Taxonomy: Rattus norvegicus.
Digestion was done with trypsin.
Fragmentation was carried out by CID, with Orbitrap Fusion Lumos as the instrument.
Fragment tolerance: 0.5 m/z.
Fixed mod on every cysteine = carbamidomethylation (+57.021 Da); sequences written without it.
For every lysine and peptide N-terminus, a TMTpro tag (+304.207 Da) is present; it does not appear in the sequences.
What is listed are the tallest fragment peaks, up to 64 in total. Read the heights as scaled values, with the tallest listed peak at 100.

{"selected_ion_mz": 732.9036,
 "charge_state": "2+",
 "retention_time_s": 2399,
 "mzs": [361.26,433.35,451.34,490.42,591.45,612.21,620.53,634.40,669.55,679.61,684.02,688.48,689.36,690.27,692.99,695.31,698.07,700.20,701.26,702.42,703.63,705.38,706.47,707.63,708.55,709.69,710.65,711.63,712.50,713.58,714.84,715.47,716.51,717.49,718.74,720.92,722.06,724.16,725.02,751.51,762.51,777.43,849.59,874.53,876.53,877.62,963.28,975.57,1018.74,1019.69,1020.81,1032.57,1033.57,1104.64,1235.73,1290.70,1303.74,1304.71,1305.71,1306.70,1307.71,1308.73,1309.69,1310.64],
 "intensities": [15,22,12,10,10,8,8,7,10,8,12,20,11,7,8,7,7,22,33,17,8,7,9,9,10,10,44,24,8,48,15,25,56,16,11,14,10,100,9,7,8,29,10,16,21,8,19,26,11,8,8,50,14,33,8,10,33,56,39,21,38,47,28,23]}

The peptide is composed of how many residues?
11 amino acid residues.

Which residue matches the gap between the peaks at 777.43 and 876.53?
The spacing of 99.10 matches valine (V), whose residue mass is 99.07.

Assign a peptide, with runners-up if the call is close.
QGTGEVVEVSR
Match confidence: very high

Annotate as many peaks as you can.
y3 at 361.26 | y6 at 688.48 | y8 at 874.53 | y10 at 1032.57 | b1 at 433.35 | b3 at 591.45 | b5 at 777.43 | b6 at 876.53 | b8 at 1104.64 | b10 at 1290.70 | a4 at 620.53 | b2 or y4 at 490.42 | y9 or b7 at 975.57 | p-18^2+ at 724.16 | y6 isotope at 689.36 | b6 isotope at 877.62 | y10 isotope at 1033.57

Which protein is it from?
Caspase recruitment domain family, member 6 (Card6, D3ZVT3), residues 99 to 109.

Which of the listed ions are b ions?
b1, b3, b5, b6, b8 and b10.

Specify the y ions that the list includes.
y3, y6, y8 and y10.

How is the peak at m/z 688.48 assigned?
What appears at m/z 688.48 is y6, namely the last 6 residues (VVEVSR), charge 1+.